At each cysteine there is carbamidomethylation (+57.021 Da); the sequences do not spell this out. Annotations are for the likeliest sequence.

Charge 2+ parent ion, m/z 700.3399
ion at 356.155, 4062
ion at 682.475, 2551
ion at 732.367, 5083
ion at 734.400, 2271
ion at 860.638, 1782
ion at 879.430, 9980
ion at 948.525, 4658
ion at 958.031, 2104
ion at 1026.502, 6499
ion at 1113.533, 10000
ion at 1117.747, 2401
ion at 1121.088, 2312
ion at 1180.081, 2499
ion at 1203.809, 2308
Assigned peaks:
ion	m/z
y6	732.37
y7	879.43
y8	1026.50
y9	1113.53
Best match: (ac)-MLSFFSNQIDR
Certainty: strong, 90%
Alternative assignments: none found
Modifications: acetylation on the N-terminus
Formula: C62H94N16O19S
Share of listed intensity explained: 54%
Bond coverage: 4 of 10

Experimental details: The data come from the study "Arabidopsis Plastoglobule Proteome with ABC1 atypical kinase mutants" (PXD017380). Sample species: Arabidopsis thaliana. Protease for the digest: trypsin. Spectrometer: Q Exactive.